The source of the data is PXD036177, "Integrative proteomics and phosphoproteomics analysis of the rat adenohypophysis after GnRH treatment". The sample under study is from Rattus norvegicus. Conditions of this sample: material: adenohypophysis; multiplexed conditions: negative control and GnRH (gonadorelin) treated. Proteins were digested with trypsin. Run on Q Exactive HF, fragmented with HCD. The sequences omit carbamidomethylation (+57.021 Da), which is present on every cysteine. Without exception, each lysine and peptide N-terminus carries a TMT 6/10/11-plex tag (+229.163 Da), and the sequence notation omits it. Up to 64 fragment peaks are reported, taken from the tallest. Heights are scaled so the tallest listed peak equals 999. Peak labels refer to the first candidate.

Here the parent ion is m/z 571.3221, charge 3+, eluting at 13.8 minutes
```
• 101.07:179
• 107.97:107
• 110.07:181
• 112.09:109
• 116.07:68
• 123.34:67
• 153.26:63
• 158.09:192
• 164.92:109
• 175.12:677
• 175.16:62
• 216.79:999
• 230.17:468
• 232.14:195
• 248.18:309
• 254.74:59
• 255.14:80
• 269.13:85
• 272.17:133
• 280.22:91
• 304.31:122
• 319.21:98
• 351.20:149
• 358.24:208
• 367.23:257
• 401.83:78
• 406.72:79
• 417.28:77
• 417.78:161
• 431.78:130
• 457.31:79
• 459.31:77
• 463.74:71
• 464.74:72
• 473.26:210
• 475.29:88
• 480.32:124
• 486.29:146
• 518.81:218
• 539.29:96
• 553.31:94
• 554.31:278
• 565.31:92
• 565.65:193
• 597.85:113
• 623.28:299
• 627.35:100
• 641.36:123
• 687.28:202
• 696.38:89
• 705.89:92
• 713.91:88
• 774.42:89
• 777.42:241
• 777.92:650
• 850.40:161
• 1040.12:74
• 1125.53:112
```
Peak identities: 101.07 imm. Q, 112.09 imm. R-NH3, 158.09 y1-NH3, 175.12 y1, 230.17 intact tag, 358.24 b2++, 431.78 b3++, 475.29 b4++, 518.81 b5++, 565.31 parent-H2O+++, 565.65 parent-NH3+++, 597.85 b7++, 641.36 b8++, 696.38 b9-H2O++, 850.40 y8, 1125.53 y10
Proposed sequence: KQFSSASSQQR [almost certain, 99%]
Modified residues: only the fixed ones
Mass error: +1.5 ppm
Bond coverage: 8 of 10
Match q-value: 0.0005
Species: Rattus norvegicus
Order not shown by the fragments: A6-S7